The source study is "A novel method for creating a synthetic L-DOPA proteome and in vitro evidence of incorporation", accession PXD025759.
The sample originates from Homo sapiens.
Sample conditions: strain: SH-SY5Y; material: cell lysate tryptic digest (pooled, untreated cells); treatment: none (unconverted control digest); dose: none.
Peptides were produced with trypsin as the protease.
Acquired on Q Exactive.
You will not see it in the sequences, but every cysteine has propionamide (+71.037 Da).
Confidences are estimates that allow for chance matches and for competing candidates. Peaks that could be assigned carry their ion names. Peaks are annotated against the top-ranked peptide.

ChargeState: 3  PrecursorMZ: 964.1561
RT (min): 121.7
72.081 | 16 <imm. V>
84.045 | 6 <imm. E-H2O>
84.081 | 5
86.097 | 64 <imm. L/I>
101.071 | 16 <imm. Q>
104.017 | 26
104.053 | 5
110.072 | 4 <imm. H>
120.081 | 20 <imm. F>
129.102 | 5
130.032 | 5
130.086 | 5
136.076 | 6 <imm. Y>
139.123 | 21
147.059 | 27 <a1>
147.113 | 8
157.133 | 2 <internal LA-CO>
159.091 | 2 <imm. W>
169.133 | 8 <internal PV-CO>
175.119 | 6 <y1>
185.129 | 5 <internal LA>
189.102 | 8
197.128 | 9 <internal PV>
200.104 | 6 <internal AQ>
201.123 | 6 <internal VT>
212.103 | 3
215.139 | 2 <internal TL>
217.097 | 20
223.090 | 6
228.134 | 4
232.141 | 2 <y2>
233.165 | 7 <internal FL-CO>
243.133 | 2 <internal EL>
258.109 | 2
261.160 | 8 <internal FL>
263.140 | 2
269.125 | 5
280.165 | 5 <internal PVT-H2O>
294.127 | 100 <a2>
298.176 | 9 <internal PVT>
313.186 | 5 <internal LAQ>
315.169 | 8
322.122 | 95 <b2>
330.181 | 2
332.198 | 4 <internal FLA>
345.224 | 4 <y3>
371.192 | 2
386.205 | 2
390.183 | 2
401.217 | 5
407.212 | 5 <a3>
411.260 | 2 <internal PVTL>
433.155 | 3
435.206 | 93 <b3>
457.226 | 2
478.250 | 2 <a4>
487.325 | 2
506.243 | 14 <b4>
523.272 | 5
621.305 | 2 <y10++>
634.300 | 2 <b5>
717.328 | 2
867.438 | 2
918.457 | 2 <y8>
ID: CFLAQPVTLLDIYTHWQQTSELGR, probability 0.90
Molecular formula: C131H200N34O38S | Precursor mass error: -0.6 ppm | Intensity explained: 77% | Species: Homo sapiens | Measured neutral mass: 2889.446 Da